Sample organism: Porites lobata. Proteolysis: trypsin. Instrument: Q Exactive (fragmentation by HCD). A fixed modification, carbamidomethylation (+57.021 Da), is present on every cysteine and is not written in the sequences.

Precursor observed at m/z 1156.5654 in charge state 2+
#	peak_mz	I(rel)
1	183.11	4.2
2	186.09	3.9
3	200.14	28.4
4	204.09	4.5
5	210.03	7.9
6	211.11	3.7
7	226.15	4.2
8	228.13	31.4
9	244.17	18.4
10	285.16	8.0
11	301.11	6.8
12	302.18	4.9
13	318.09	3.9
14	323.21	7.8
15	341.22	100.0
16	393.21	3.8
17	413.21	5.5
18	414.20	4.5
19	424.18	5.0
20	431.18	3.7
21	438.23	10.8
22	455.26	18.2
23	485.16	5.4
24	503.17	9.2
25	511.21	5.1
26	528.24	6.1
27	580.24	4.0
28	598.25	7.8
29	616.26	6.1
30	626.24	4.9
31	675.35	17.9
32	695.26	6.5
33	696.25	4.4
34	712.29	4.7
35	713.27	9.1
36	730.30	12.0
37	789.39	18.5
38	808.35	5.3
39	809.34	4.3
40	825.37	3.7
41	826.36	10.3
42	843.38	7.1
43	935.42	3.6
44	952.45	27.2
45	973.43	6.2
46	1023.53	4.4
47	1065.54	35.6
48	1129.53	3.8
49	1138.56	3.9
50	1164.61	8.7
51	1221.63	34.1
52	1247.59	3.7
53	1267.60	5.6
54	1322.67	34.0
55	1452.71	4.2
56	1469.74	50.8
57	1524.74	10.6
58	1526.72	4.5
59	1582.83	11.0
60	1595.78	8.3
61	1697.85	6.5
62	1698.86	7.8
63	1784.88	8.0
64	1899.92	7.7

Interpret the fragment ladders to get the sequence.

Neutral mass 2311.116 Da (precursor m/z 1156.5654, 2+).

y ions in order from the C-terminus, measured from water plus a proton (19.018):
y2 244.17: +225.15 = a mass that would fit K + P
y3 341.22: +97.05 = P
y4 455.26: +114.04 = N
y6 675.35: +220.09 = a mass that would fit G + Y
y7 789.39: +114.04 = N
y8 952.45: +163.06 = Y
y9 1065.54: +113.09 = L/I
y10 1164.61: +99.07 = V
y11 1221.63: +57.02 = G
y12 1322.67: +101.04 = T
y13 1469.74: +147.07 = F
y14 1582.83: +113.09 = L/I
y15 1697.85: +115.02 = D
y16 1784.88: +87.03 = S
y17 1899.92: +115.04 = D
From the end of the y ladder to the whole peptide (MH+): 412.20 = a gap of unknown composition

Start at 1.007 (a proton) and follow the b series from the N-terminus:
b2 228.13: +227.12 = a mass that would fit A + R, or L/I + N, or Q + V
b3 285.16: +57.03 = G
b4 413.21: +128.05 = Q
b5 528.24: +115.03 = D
b7 730.30: +202.06 = a mass that would fit A + M, or D + S
b8 843.38: +113.08 = L/I
b ion 1247.59: +404.21 = a gap of unknown composition

Putting the steps together: [227.12 Da]GQDSDLFTGVLYN[220.09 Da]NP[225.15 Da]. This is not a full sequence. L = Leu or Ile.

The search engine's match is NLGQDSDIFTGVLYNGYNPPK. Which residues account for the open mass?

Gap 227.12 -> NL (227.127)
Gap 220.09 -> GY (220.085)
Gap 225.15 -> PK (225.148)
The peptide's calculated mass is 2311.112 Da.

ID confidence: 0.99
Peak identities:
int. GQ	186.09
a2	200.14
b2-NH3	211.11
y2-H2O	226.15
b2	228.13
y2	244.17
b3	285.16
int. GQD	301.11
int. DSD	318.09
y3-H2O	323.21
y3	341.22
b4	413.21
int. LGQD	414.20
int. DSDI	431.18
y4-NH3	438.23
y4	455.26
b5-NH3	511.21
b5	528.24
b6-NH3	598.25
y6	675.35
b7-H2O	712.29
b7-NH3	713.27
b7	730.30
y7	789.39
b8-H2O	825.37
b8-NH3	826.36
b8	843.38
y8-NH3	935.42
y8	952.45
b9-NH3	973.43
y9	1065.54
y10	1164.61
y11	1221.63
b12	1247.59
y12	1322.67
y13-NH3	1452.71
y13	1469.74
y14	1582.83
y15	1697.85
y15 iso1	1698.86
y16	1784.88
y17	1899.92
Another precursor seems to contribute: GTGGADEMAGSLEDGEVMYGLVR/2 at m/z 1157.52, with y9 1023.53, y11 1267.60, y14 1524.74, y15 1595.78